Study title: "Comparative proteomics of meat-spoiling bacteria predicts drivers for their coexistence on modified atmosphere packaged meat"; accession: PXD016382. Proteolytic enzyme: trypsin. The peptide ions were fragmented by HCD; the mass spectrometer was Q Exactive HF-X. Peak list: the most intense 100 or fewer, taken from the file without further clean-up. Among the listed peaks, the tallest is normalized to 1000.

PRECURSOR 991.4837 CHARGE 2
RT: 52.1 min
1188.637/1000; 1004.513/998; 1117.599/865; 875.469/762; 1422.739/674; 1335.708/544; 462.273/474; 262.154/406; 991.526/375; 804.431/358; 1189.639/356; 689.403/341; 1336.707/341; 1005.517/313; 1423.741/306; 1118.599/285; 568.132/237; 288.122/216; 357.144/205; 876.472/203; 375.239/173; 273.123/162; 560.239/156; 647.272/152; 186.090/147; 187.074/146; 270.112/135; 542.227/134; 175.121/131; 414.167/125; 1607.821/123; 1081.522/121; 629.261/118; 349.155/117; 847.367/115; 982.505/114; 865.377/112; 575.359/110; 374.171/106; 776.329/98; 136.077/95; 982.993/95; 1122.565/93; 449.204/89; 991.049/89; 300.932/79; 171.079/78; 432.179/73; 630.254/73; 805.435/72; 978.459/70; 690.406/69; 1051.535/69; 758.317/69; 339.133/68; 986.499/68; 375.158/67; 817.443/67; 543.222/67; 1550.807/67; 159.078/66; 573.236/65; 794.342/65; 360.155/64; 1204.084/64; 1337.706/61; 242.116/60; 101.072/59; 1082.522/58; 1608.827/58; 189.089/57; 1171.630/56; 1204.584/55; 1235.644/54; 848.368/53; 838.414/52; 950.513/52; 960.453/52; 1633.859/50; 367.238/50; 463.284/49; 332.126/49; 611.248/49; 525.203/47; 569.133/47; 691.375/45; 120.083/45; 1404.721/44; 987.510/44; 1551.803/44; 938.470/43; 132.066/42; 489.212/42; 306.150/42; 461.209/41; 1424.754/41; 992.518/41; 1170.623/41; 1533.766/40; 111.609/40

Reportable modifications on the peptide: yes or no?
No modifications to list.

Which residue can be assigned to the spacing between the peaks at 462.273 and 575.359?
Gap of 113.086 observed, consistent with residue mass 113.084 for leucine or isoleucine (L/I).

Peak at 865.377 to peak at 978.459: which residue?
That is a gap of 113.082, so it matches leucine or isoleucine (L/I) (residue mass 113.084).

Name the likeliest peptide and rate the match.
DATSGQSFALEADNLSISR [probable, 90%]

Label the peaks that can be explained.
y1 175.121
y2 262.154
y3 375.239
y4 462.273
y5 575.359
y6 689.403
y7 804.431
y8 875.469
y9 1004.513
y10 1117.599
y11 1188.637
y12 1335.708
y13 1422.739
y14 1550.807
y15 1607.821
b2 187.074
b3 288.122
b4 375.158
b5 432.179
b6 560.239
b7 647.272
b8 794.342
b9 865.377
b10 978.459
y9-H2O 986.499
y11-H2O 1170.623
y13-H2O 1404.721
y14-NH3 1533.766
b3-H2O 270.112
b4-H2O 357.144
b5-H2O 414.167
b6-H2O 542.227
b7-H2O 629.261
b8-H2O 776.329
b9-H2O 847.367
b10-H2O 960.453
a2 159.078
int. TS-H2O 171.079
int. GQ 186.090
int. TS 189.089
int. SGQ 273.123
int. SFA 306.150
int. SGQS 360.155
int. TSGQ 374.171
immonium Q 101.072
immonium F 120.083
y6 isotope 690.406
y7 isotope 805.435
b9-H2O isotope 848.368
y8 isotope 876.472
y9-H2O isotope 987.510
y9 isotope 1005.517
y10 isotope 1118.599
y11-H2O isotope 1171.630
y11 isotope 1189.639
y12 isotope 1336.707
y12 2nd isotope 1337.706
y13 isotope 1423.741
y13 2nd isotope 1424.754
y14 isotope 1551.803
y15 isotope 1608.827

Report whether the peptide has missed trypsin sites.
None were missed.

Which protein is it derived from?
Aminopeptidase P family protein (KIJ12_03390, A0A9Q3SY48, Leuconostoc gasicomitatum), residues 94 to 112 (shared; other genes: 1).

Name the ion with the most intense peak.
m/z 1188.637 is labelled y11, which refers to the last 11 residues (ALEADNLSISR), charge 1+.